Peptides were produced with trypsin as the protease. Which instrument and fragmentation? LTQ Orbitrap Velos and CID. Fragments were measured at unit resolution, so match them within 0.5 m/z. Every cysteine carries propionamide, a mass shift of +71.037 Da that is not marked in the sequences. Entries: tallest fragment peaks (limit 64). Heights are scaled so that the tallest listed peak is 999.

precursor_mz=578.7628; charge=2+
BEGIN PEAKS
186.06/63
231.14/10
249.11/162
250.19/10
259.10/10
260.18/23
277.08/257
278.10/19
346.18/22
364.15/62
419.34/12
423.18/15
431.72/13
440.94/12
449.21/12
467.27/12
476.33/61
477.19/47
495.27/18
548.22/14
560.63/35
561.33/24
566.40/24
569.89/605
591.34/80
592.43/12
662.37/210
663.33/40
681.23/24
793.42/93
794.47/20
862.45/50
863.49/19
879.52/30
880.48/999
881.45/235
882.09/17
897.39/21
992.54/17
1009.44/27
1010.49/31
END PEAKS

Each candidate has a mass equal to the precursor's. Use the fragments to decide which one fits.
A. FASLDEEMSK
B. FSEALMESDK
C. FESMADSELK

Best fit: C
A count of matched b and y ions gives 4 for A, 5 for B and 15 for C.

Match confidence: confident, 99%
Ions assigned:
| m/z | ion |
|---|---|
| 249.11 | a2 |
| 277.08 | b2 |
| 346.18 | b3-H2O |
| 364.15 | b3 |
| 476.33 | y4 |
| 495.27 | b4 |
| 548.22 | b5-H2O |
| 566.40 | b5 |
| 569.89 | p-H2O^2+ |
| 591.34 | y5 |
| 592.43 | y5 M+1 |
| 662.37 | y6 |
| 681.23 | b6 |
| 793.42 | y7 |
| 794.47 | y7 M+1 |
| 862.45 | y8-H2O |
| 880.48 | y8 |
| 881.45 | y8 M+1 |
| 897.39 | b8 |
| 1009.44 | y9 |
| 1010.49 | b9 |